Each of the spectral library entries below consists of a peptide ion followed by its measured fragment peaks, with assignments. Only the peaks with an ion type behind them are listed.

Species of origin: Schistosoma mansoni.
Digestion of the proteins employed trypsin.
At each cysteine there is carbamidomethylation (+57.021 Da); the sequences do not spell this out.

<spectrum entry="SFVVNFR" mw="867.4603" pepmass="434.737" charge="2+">
<peaks>
  <peak mass="72.08" ab="395" assignment="imm V"/>
  <peak mass="87.06" ab="62" assignment="imm N"/>
  <peak mass="112.09" ab="22" assignment="imm R-NH3"/>
  <peak mass="120.08" ab="260" assignment="imm F"/>
  <peak mass="158.09" ab="45" assignment="y1-NH3"/>
  <peak mass="171.15" ab="51" assignment="int. VV-CO"/>
  <peak mass="175.12" ab="397" assignment="y1"/>
  <peak mass="199.14" ab="16" assignment="int. VV"/>
  <peak mass="207.11" ab="1000" assignment="a2"/>
  <peak mass="219.15" ab="40" assignment="int. FV-CO"/>
  <peak mass="235.11" ab="263" assignment="b2"/>
  <peak mass="247.14" ab="12" assignment="int. FV"/>
  <peak mass="262.12" ab="14" assignment="int. NF"/>
  <peak mass="305.16" ab="55" assignment="y2-NH3"/>
  <peak mass="313.19" ab="34" assignment="int. VVN"/>
  <peak mass="322.19" ab="39" assignment="y2"/>
  <peak mass="419.20" ab="52" assignment="y3-NH3"/>
  <peak mass="518.28" ab="16" assignment="y4-NH3"/>
  <peak mass="535.30" ab="543" assignment="y4"/>
  <peak mass="617.34" ab="21" assignment="y5-NH3"/>
  <peak mass="634.37" ab="715" assignment="y5"/>
</peaks>
</spectrum>
P(correct): 0.98

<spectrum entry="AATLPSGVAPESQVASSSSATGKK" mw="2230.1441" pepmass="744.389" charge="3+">
<peaks>
  <peak mass="157.10" ab="30" assignment="int. GV"/>
  <peak mass="185.09" ab="47" assignment="int. PS"/>
  <peak mass="199.11" ab="94" assignment="int. PE-CO"/>
  <peak mass="224.10" ab="39" assignment="int. PSG-H2O"/>
  <peak mass="226.12" ab="485" assignment="b3-H2O"/>
  <peak mass="227.10" ab="29" assignment="int. PE"/>
  <peak mass="242.11" ab="88" assignment="int. PSG"/>
  <peak mass="244.13" ab="419" assignment="b3"/>
  <peak mass="315.17" ab="48" assignment="int. SQV"/>
  <peak mass="332.23" ab="29" assignment="y3"/>
  <peak mass="339.20" ab="131" assignment="b4-H2O"/>
  <peak mass="341.18" ab="150" assignment="int. PSGV"/>
  <peak mass="412.22" ab="198" assignment="int. PSGVA"/>
  <peak mass="433.28" ab="42" assignment="y4"/>
  <peak mass="442.19" ab="37" assignment="int. PESQ"/>
  <peak mass="541.26" ab="48" assignment="int. PESQV"/>
  <peak mass="591.35" ab="35" assignment="y6"/>
  <peak mass="678.38" ab="45" assignment="y7"/>
  <peak mass="732.37" ab="43" assignment="y15++"/>
  <peak mass="765.41" ab="87" assignment="y8"/>
  <peak mass="852.44" ab="203" assignment="y9"/>
  <peak mass="923.48" ab="427" assignment="y10"/>
  <peak mass="1022.55" ab="157" assignment="y11"/>
  <peak mass="1237.64" ab="153" assignment="y13"/>
  <peak mass="1463.73" ab="1000" assignment="y15"/>
  <peak mass="1534.77" ab="225" assignment="y16"/>
  <peak mass="1874.94" ab="276" assignment="y20"/>
</peaks>
</spectrum>
P(correct): 0.99

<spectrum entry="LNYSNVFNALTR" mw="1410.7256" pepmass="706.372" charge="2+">
<peaks>
  <peak mass="120.08" ab="255" assignment="imm F"/>
  <peak mass="136.08" ab="364" assignment="imm Y"/>
  <peak mass="175.12" ab="157" assignment="y1"/>
  <peak mass="197.13" ab="23" assignment="int. LT-H2O"/>
  <peak mass="200.14" ab="127" assignment="a2"/>
  <peak mass="202.08" ab="27" assignment="int. SN"/>
  <peak mass="211.11" ab="113" assignment="b2-NH3"/>
  <peak mass="215.14" ab="21" assignment="int. LT"/>
  <peak mass="228.13" ab="398" assignment="b2"/>
  <peak mass="250.12" ab="65" assignment="int. NY-CO"/>
  <peak mass="276.17" ab="53" assignment="y2"/>
  <peak mass="278.11" ab="36" assignment="int. NY"/>
  <peak mass="333.16" ab="34" assignment="int. FNA"/>
  <peak mass="347.14" ab="42" assignment="int. NYS-H2O"/>
  <peak mass="365.15" ab="35" assignment="int. NYS"/>
  <peak mass="374.17" ab="23" assignment="b3-NH3"/>
  <peak mass="389.25" ab="26" assignment="y3"/>
  <peak mass="460.29" ab="84" assignment="y4"/>
  <peak mass="574.33" ab="164" assignment="y5"/>
  <peak mass="704.38" ab="72" assignment="y6-NH3"/>
  <peak mass="721.40" ab="1000" assignment="y6"/>
  <peak mass="820.47" ab="350" assignment="y7"/>
  <peak mass="934.51" ab="515" assignment="y8"/>
  <peak mass="1004.52" ab="81" assignment="y9-NH3"/>
  <peak mass="1021.54" ab="925" assignment="y9"/>
  <peak mass="1184.61" ab="434" assignment="y10"/>
</peaks>
</spectrum>
P(correct): 0.99

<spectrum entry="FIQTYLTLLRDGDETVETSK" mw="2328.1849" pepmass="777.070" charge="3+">
<peaks>
  <peak mass="187.14" ab="27" assignment="int. LT-CO"/>
  <peak mass="215.14" ab="39" assignment="int. LT"/>
  <peak mass="233.16" ab="1000" assignment="a2"/>
  <peak mass="234.15" ab="219" assignment="y2"/>
  <peak mass="237.12" ab="46" assignment="int. TY-CO"/>
  <peak mass="242.15" ab="44" assignment="int. IQ"/>
  <peak mass="261.16" ab="151" assignment="b2"/>
  <peak mass="265.12" ab="52" assignment="int. TY"/>
  <peak mass="335.19" ab="314" assignment="y3"/>
  <peak mass="375.17" ab="39" assignment="int. QTY-H2O"/>
  <peak mass="378.20" ab="35" assignment="int. TYL"/>
  <peak mass="389.22" ab="72" assignment="b3"/>
  <peak mass="393.18" ab="34" assignment="int. QTY"/>
  <peak mass="446.22" ab="72" assignment="y4-H2O"/>
  <peak mass="464.23" ab="189" assignment="y4"/>
  <peak mass="472.26" ab="50" assignment="b4-H2O"/>
  <peak mass="563.30" ab="76" assignment="y5"/>
  <peak mass="664.35" ab="42" assignment="y6"/>
  <peak mass="793.40" ab="131" assignment="y7"/>
  <peak mass="965.44" ab="80" assignment="y9"/>
  <peak mass="1080.47" ab="49" assignment="y10"/>
  <peak mass="1236.57" ab="23" assignment="y11"/>
  <peak mass="1349.66" ab="23" assignment="y12"/>
  <peak mass="1462.74" ab="25" assignment="y13"/>
  <peak mass="1563.78" ab="140" assignment="y14"/>
  <peak mass="1676.87" ab="112" assignment="y15"/>
  <peak mass="1839.93" ab="56" assignment="y16"/>
  <peak mass="1940.97" ab="179" assignment="y17"/>
  <peak mass="2069.04" ab="203" assignment="y18"/>
</peaks>
</spectrum>
P(correct): 0.99

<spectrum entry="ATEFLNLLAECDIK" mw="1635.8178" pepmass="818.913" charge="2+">
<peaks>
  <peak mass="120.08" ab="300" assignment="imm F"/>
  <peak mass="129.10" ab="129" assignment="y1-H2O"/>
  <peak mass="130.09" ab="120" assignment="y1-NH3"/>
  <peak mass="145.10" ab="140" assignment="a2"/>
  <peak mass="147.11" ab="203" assignment="y1"/>
  <peak mass="155.08" ab="535" assignment="b2-H2O"/>
  <peak mass="173.09" ab="275" assignment="b2"/>
  <peak mass="185.13" ab="109" assignment="int. LA"/>
  <peak mass="200.14" ab="112" assignment="int. LN-CO"/>
  <peak mass="201.09" ab="93" assignment="int. AE"/>
  <peak mass="213.09" ab="81" assignment="int. TE-H2O"/>
  <peak mass="228.13" ab="339" assignment="int. LN"/>
  <peak mass="231.10" ab="166" assignment="int. TE"/>
  <peak mass="233.16" ab="151" assignment="int. FL-CO"/>
  <peak mass="249.12" ab="182" assignment="int. EF-CO"/>
  <peak mass="260.20" ab="409" assignment="y2"/>
  <peak mass="261.16" ab="138" assignment="int. FL"/>
  <peak mass="276.06" ab="337" assignment="int. CD"/>
  <peak mass="277.12" ab="244" assignment="int. EF"/>
  <peak mass="284.12" ab="879" assignment="b3-H2O"/>
  <peak mass="302.13" ab="339" assignment="b3"/>
  <peak mass="314.17" ab="83" assignment="int. LAE"/>
  <peak mass="341.22" ab="394" assignment="int. LNL"/>
  <peak mass="361.12" ab="83" assignment="int. AEC"/>
  <peak mass="378.16" ab="186" assignment="int. TEF"/>
  <peak mass="387.10" ab="176" assignment="int. ECD-H2O"/>
  <peak mass="389.15" ab="135" assignment="int. CDI"/>
  <peak mass="405.11" ab="179" assignment="int. ECD"/>
  <peak mass="412.26" ab="93" assignment="int. NLLA"/>
  <peak mass="421.21" ab="121" assignment="a4"/>
  <peak mass="431.19" ab="92" assignment="b4-H2O"/>
  <peak mass="449.20" ab="131" assignment="b4"/>
  <peak mass="476.14" ab="376" assignment="int. AECD"/>
  <peak mass="535.25" ab="622" assignment="y4"/>
  <peak mass="544.28" ab="68" assignment="b5-H2O"/>
  <peak mass="646.29" ab="109" assignment="y5-H2O"/>
  <peak mass="659.31" ab="92" assignment="b6-NH3"/>
  <peak mass="664.30" ab="480" assignment="y5"/>
  <peak mass="735.33" ab="1000" assignment="y6"/>
  <peak mass="848.42" ab="936" assignment="y7"/>
  <peak mass="961.50" ab="446" assignment="y8"/>
  <peak mass="1058.52" ab="132" assignment="y9-NH3"/>
  <peak mass="1075.55" ab="724" assignment="y9"/>
  <peak mass="1188.63" ab="331" assignment="y10"/>
  <peak mass="1335.70" ab="150" assignment="y11"/>
</peaks>
</spectrum>
P(correct): 0.99

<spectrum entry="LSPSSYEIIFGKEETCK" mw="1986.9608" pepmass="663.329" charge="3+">
<peaks>
  <peak mass="147.11" ab="56" assignment="y1"/>
  <peak mass="157.10" ab="172" assignment="int. SP-CO"/>
  <peak mass="167.08" ab="65" assignment="int. SP-H2O"/>
  <peak mass="173.13" ab="253" assignment="a2"/>
  <peak mass="185.09" ab="118" assignment="int. SP"/>
  <peak mass="186.12" ab="42" assignment="int. GK"/>
  <peak mass="201.12" ab="120" assignment="b2"/>
  <peak mass="223.11" ab="77" assignment="int. SY-CO"/>
  <peak mass="243.13" ab="22" assignment="int. EI"/>
  <peak mass="251.10" ab="74" assignment="int. SY"/>
  <peak mass="254.11" ab="86" assignment="int. SPS-H2O"/>
  <peak mass="272.12" ab="52" assignment="int. SPS"/>
  <peak mass="293.11" ab="89" assignment="int. YE"/>
  <peak mass="307.14" ab="91" assignment="y2"/>
  <peak mass="380.14" ab="115" assignment="int. SYE"/>
  <peak mass="406.20" ab="57" assignment="int. YEI"/>
  <peak mass="408.19" ab="119" assignment="y3"/>
  <peak mass="435.19" ab="33" assignment="int. PSSY"/>
  <peak mass="467.18" ab="109" assignment="int. SSYE"/>
  <peak mass="493.23" ab="39" assignment="int. SYEI"/>
  <peak mass="519.22" ab="28" assignment="y4-H2O"/>
  <peak mass="537.23" ab="104" assignment="y4"/>
  <peak mass="564.23" ab="294" assignment="int. PSSYE"/>
  <peak mass="648.27" ab="57" assignment="y5-H2O"/>
  <peak mass="666.28" ab="167" assignment="y5"/>
  <peak mass="677.31" ab="265" assignment="int. PSSYEI"/>
  <peak mass="746.33" ab="22" assignment="b7-H2O"/>
  <peak mass="794.37" ab="114" assignment="y6"/>
  <peak mass="833.38" ab="26" assignment="y7-H2O"/>
  <peak mass="851.39" ab="588" assignment="y7"/>
  <peak mass="980.45" ab="72" assignment="y8-H2O"/>
  <peak mass="981.44" ab="21" assignment="y8-NH3"/>
  <peak mass="998.46" ab="1000" assignment="y8"/>
  <peak mass="1093.54" ab="23" assignment="y9-H2O"/>
  <peak mass="1111.54" ab="688" assignment="y9"/>
  <peak mass="1224.63" ab="246" assignment="y10"/>
  <peak mass="1353.66" ab="115" assignment="y11"/>
  <peak mass="1516.73" ab="27" assignment="y12"/>
</peaks>
</spectrum>
P(correct): 0.99